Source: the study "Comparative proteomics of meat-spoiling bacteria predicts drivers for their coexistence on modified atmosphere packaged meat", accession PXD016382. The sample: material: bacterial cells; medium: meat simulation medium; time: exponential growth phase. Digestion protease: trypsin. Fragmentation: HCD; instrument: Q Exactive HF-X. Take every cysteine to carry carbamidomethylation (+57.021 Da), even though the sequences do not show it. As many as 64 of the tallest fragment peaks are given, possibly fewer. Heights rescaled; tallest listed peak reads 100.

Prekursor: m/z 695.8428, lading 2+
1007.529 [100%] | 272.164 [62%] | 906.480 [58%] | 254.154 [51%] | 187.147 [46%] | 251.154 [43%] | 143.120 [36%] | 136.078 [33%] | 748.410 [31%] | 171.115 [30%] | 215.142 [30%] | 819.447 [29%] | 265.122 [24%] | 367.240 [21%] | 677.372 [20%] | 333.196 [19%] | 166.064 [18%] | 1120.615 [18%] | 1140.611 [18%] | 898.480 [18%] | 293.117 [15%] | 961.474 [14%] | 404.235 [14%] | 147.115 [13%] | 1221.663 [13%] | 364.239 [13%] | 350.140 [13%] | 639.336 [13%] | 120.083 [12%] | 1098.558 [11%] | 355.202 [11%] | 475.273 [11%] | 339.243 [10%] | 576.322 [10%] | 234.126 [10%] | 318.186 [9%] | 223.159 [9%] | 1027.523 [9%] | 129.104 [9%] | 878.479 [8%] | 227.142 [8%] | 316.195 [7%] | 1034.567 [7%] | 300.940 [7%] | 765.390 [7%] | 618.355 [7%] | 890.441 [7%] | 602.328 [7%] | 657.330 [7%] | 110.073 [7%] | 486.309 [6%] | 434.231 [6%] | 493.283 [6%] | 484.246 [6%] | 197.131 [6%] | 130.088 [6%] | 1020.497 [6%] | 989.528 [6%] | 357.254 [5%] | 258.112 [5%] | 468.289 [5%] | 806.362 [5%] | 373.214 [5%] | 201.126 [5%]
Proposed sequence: YEGYLM[Oxidation]ALSEAK (good)
Modified residues: oxidation on M6
Chemical formula: C62H95N13O21S
Theoretical neutral mass: 1389.6486 Da
Error: +16.1 ppm
Share of listed intensity explained: 15%
Bonds covered: 7 of 11
From protein: Catabolite control protein A (ccpA, A0A1D2KYW2)
Residues: 196-207
Order taken from the database: Y1-E2, A7-L8, S9-A11
Identified fragments:
136.078 immonium Y
265.122 a2
293.117 b2
147.115 y1
350.140 b3
1098.558 y10
129.104 y1-18
878.479 y8
1034.567 y10-64
765.390 y7
618.355 y6
434.231 y4
130.088 y1-17
201.126 y2-17
Further peaks fit a co-eluting peptide: GITITSAATTAAWK, charge 2, m/z 696.39; its peaks: b2 171.115, b3 272.164, y2 333.196, y3 404.235, y4 475.273, y5 576.322, y6 677.372, y7 748.410, y8 819.447, y9 906.480, y10 1007.529, y11 1120.615, y12 1221.663